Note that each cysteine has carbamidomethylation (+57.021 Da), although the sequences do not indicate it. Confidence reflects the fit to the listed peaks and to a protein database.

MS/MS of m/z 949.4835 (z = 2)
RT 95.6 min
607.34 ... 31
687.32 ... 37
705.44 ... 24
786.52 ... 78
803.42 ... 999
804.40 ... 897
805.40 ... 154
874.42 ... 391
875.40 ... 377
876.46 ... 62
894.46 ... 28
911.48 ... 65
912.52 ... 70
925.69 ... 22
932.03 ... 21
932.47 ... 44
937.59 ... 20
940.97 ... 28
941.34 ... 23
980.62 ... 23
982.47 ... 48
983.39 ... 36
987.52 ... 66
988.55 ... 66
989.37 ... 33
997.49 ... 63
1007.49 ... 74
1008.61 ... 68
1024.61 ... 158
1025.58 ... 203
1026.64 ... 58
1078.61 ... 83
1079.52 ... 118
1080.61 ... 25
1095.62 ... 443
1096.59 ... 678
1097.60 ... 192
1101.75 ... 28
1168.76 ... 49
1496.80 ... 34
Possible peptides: {"VNEVVEQLLAPGDMQQK": "60%", "something else": "40%"}
Measured neutral mass: 1896.952 Da
Assigned peaks:
803.42 y7
874.42 y8
987.52 y9
911.48 b8
1024.61 b9
1095.62 b10
894.46 b8-NH3
1007.49 b9-NH3
1078.61 b10-NH3

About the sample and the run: This one is from Prymnesium parvum. Conditions of this sample: strain: 12B1; material: lyophilized cell pellet; extract: tryptic peptides (urea/SDS lysate). enzyme=trypsin. Setup: Orbitrap Fusion, CID. MS2 resolution: low (0.5 m/z tolerance).